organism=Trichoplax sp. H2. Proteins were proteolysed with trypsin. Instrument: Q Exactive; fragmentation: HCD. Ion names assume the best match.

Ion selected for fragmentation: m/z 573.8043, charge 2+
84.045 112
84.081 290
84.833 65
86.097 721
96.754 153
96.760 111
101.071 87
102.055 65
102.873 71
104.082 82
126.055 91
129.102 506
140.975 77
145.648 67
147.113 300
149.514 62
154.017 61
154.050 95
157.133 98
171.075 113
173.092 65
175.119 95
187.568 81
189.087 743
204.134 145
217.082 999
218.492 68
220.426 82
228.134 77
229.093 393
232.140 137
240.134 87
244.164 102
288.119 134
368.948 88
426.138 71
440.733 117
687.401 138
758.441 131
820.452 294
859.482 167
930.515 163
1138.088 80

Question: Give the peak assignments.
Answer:
217.082 → b_2
189.087 → a_2
86.097 → Imm-L/I
129.102 → y_1-H2O
147.113 → y_1
84.081 → Imm-K-NH3
859.482 → y_8
204.134 → y_2
687.401 → y_6
288.119 → b_3
758.441 → y_7
84.045 → Imm-E-H2O
101.071 → Imm-Q
173.092 → internal AT
102.055 → Imm-E

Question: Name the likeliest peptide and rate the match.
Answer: SEATAIQELGK
Est. probability: 0.99